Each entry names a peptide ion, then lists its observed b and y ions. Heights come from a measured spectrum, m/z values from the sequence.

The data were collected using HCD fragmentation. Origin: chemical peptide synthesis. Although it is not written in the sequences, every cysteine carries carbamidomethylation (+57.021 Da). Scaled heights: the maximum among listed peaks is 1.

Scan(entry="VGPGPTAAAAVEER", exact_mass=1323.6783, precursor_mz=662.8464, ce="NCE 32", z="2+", Mz=[157.097, 175.119, 254.150, 304.162, 311.171, 433.204, 507.764, 532.273, 536.275, 580.309, 584.801, 603.310, 613.312, 674.347, 745.384, 816.421, 917.469, 1014.521, 1071.543, 1168.596, 1225.617], int=[0.020, 0.060, 0.020, 0.130, 0.090, 0.060, 0.390, 0.080, 0.060, 0.020, 1.000, 0.170, 0.390, 0.300, 0.470, 0.310, 0.150, 0.420, 0.350, 0.030, 0.020], ann=["b2", "y1", "b3", "y2", "b4", "y3", "y10^2+", "y4", "y11^2+", "b7", "y12^2+", "y5", "y13^2+", "y6", "y7", "y8", "y9", "y10", "y11", "y12", "y13"])

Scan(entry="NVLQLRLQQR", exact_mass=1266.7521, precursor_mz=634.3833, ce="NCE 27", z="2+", Mz=[175.119, 214.119, 303.178, 327.203, 350.714, 431.236, 455.261, 471.286, 527.828, 544.320, 568.345, 724.446, 965.589, 1093.648], int=[0.941, 1.000, 0.153, 0.341, 0.047, 0.165, 0.129, 0.129, 0.212, 0.365, 0.035, 0.224, 0.247, 0.659], ann=["y1", "b2", "y2", "b3", "y5^2+", "y3", "b4", "y7^2+", "y8^2+", "y4", "b5", "b6", "b8", "b9"])

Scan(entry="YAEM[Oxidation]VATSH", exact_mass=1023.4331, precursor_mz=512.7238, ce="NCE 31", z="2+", Mz=[156.077, 235.108, 243.109, 331.152, 344.156, 364.150, 395.674, 415.194, 511.186, 514.262, 661.297, 790.340], int=[1.000, 0.400, 0.270, 0.080, 0.240, 0.130, 0.120, 0.620, 0.090, 0.400, 0.450, 0.580], ann=["y1", "b2", "y2", "y6^2+", "y3", "b3", "y7^2+", "y4", "b4", "y5", "y6", "y7"])

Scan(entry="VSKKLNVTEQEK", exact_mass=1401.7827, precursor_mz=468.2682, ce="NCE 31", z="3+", Mz=[147.113, 187.108, 276.155, 404.214, 533.257, 544.801, 564.325, 608.848, 628.846, 634.304, 652.364, 670.425, 733.373, 847.416, 960.500, 1088.595], int=[0.410, 0.140, 0.080, 0.070, 0.120, 0.230, 0.060, 0.290, 0.080, 0.370, 1.000, 0.100, 0.070, 0.120, 0.200, 0.090], ann=["y1", "b2", "y2", "y3", "y4", "y9^2+", "b10^2+", "y10^2+", "b11^2+", "y5", "y11^2+", "b6", "y6", "y7", "y8", "y9"])

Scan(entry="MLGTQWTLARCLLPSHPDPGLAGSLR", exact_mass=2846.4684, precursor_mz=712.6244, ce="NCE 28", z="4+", Mz=[175.119, 245.132, 302.153, 385.730, 403.201, 432.257, 491.769, 503.294, 560.299, 615.997, 639.676, 652.341, 677.370, 708.883, 711.053, 717.339, 770.452, 773.079, 782.401, 815.766, 845.441, 849.448, 868.455, 885.479, 906.150, 923.491, 931.471, 933.479, 959.010, 982.532, 1015.552, 1159.115, 1206.623, 1303.675], int=[0.070, 0.296, 0.056, 0.113, 0.028, 0.028, 0.099, 0.028, 0.056, 0.014, 0.042, 0.211, 0.028, 0.113, 0.099, 0.014, 0.549, 0.183, 0.014, 0.155, 0.028, 0.127, 1.000, 0.056, 0.239, 0.014, 0.014, 0.014, 0.014, 0.324, 0.056, 0.028, 0.014, 0.056], ann=["y1", "b2", "b3", "y8^2+", "b4", "y4", "y10^2+", "y5", "y11^2+", "y17^3+", "y18^3+", "y13^2+", "y19^3+", "y14^2+", "y20^3+", "b6", "y8", "y21^3+", "b21^3+", "y22^3+", "y16^2+", "y23^3+", "y24^3+", "y9", "y25^3+", "y17^2+", "b8", "b16^2+", "y18^2+", "y10", "y19^2+", "y21^2+", "y12", "y13"])

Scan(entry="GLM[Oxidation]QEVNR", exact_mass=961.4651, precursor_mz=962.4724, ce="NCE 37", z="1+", Mz=[171.113, 175.119, 289.162, 388.230, 517.273, 645.331], int=[0.309, 1.000, 0.191, 0.647, 0.221, 0.353], ann=["b2", "y1", "y2", "y3", "y4", "y5"])

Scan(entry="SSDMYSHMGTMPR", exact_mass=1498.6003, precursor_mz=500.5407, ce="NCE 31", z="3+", Mz=[175.071, 175.119, 272.172, 290.098, 403.212, 415.194, 421.139, 458.710, 504.260, 540.242, 561.281, 605.762, 663.275, 692.322, 706.791, 829.381, 916.413, 1079.476], int=[0.480, 0.130, 0.210, 0.260, 0.090, 0.680, 0.010, 0.540, 0.110, 0.670, 0.930, 0.540, 1.000, 0.930, 0.370, 0.330, 0.430, 0.140], ann=["b2", "y1", "y2", "b3", "y3", "y7^2+", "b4", "y8^2+", "y4", "y9^2+", "y5", "y10^2+", "y11^2+", "y6", "y12^2+", "y7", "y8", "y9"])

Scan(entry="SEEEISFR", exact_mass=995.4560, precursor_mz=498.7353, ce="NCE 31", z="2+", Mz=[175.119, 217.082, 322.187, 409.219, 475.167, 522.303, 651.346, 780.389], int=[0.090, 0.490, 0.090, 0.460, 0.050, 0.410, 0.450, 1.000], ann=["y1", "b2", "y2", "y3", "b4", "y4", "y5", "y6"])

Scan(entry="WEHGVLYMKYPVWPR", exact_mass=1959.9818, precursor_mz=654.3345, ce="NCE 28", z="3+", Mz=[175.119, 227.098, 272.172, 316.129, 327.690, 409.221, 443.216, 453.188, 458.251, 473.269, 510.210, 538.789, 557.319, 572.784, 609.278, 620.321, 676.863, 722.362, 726.397, 754.908, 817.436, 823.437, 885.425, 887.958, 945.531, 1016.466, 1076.571, 1144.561, 1239.634, 1307.624, 1352.718], int=[0.120, 0.030, 0.150, 0.140, 0.590, 0.360, 0.070, 0.180, 0.240, 0.110, 0.040, 0.040, 0.180, 0.090, 0.210, 0.070, 0.070, 0.240, 0.070, 0.420, 1.000, 0.830, 0.420, 0.200, 0.240, 0.610, 0.130, 0.140, 0.070, 0.030, 0.030], ann=["y1", "b3^2+", "y2", "b2", "y5^2+", "y6^2+", "b7^2+", "b3", "y3", "y7^2+", "b4", "y8^2+", "y4", "b9^2+", "b5", "y9^2+", "y10^2+", "b6", "y11^2+", "y12^2+", "y6", "y13^2+", "b7", "y14^2+", "y7", "b8", "y8", "b9", "y9", "b10", "y10"])

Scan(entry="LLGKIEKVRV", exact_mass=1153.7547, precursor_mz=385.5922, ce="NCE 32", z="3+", Mz=[118.086, 227.175, 274.187, 372.242, 373.256, 412.292, 436.290, 464.801, 501.351, 521.343, 630.393, 743.477, 871.572, 928.594], int=[0.030, 0.050, 0.110, 0.100, 0.160, 0.140, 0.220, 0.830, 0.400, 0.580, 1.000, 1.000, 0.050, 0.100], ann=["y1", "b2", "y2", "y6^2+", "y3", "b4", "y7^2+", "y8^2+", "y4", "y9^2+", "y5", "y6", "y7", "y8"])

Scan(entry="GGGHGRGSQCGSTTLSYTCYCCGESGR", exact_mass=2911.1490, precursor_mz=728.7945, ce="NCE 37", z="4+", Mz=[175.119, 232.140, 309.131, 319.172, 333.137, 397.686, 413.153, 448.215, 477.702, 505.237, 522.253, 549.728, 600.252, 642.272, 650.776, 665.267, 707.318, 750.834, 794.365, 825.298, 954.396, 988.361, 1011.417, 1098.449, 1148.392, 1249.439, 1300.545, 1412.503], int=[0.240, 0.160, 0.110, 0.440, 0.060, 0.110, 0.120, 0.070, 0.130, 0.680, 0.060, 0.370, 0.270, 0.600, 0.430, 0.910, 0.350, 0.320, 0.200, 1.000, 0.090, 0.790, 0.070, 0.100, 0.500, 0.300, 0.090, 0.070], ann=["y1", "y2", "b4", "y3", "y6^2+", "b9^2+", "y7^2+", "y4", "b10^2+", "y5", "b6", "b12^2+", "b13^2+", "b19^3+", "b14^2+", "y6", "b15^2+", "b16^2+", "b9", "y7", "b10", "y8", "b11", "b12", "y9", "y10", "b14", "y11"])

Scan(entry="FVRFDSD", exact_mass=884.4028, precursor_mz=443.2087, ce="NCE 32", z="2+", Mz=[134.045, 221.077, 247.144, 333.174, 403.245, 639.273, 665.341, 738.342, 752.373], int=[0.540, 0.330, 0.060, 0.050, 0.200, 0.890, 1.000, 0.570, 0.160], ann=["y1", "y2", "b2", "b5^2+", "b3", "y5", "b5", "y6", "b6"])

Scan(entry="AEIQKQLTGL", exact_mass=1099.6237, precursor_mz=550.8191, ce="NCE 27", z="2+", Mz=[132.102, 189.123, 201.087, 290.171, 314.171, 349.695, 394.237, 403.255, 406.237, 442.230, 450.779, 456.761, 485.272, 531.314, 570.325, 659.409, 698.383, 787.467, 811.467, 900.551, 912.515, 969.536, 1029.594], int=[0.240, 0.790, 1.000, 0.450, 0.250, 0.030, 0.040, 0.070, 0.030, 0.140, 0.880, 0.140, 0.100, 0.090, 0.070, 0.790, 0.200, 0.860, 0.420, 0.740, 0.510, 0.220, 0.030], ann=["y1", "y2", "b2", "y3", "b3", "b6^2+", "y7^2+", "y4", "b7^2+", "b4", "y8^2+", "b8^2+", "b9^2+", "y5", "b5", "y6", "b6", "y7", "b7", "y8", "b8", "b9", "y9"])

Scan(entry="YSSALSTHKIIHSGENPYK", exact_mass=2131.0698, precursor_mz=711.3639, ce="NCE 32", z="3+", Mz=[147.113, 251.103, 310.176, 338.135, 407.229, 466.217, 521.272, 707.336, 711.878, 762.402, 794.368, 805.918, 806.410, 862.460, 863.431, 897.979, 931.427, 941.495, 985.010, 1044.511, 1157.595, 1285.690], int=[0.394, 0.636, 0.242, 0.182, 0.667, 0.515, 0.242, 0.273, 0.818, 0.364, 1.000, 0.939, 0.788, 0.818, 0.485, 0.333, 0.727, 0.939, 0.545, 0.485, 0.636, 0.182], ann=["y1", "b2", "y2", "b3", "y3", "y8^2+", "y4", "y6", "y12^2+", "y13^2+", "y7", "y14^2+", "b15^2+", "y15^2+", "b16^2+", "y16^2+", "y8", "y17^2+", "y18^2+", "y9", "y10", "y11"])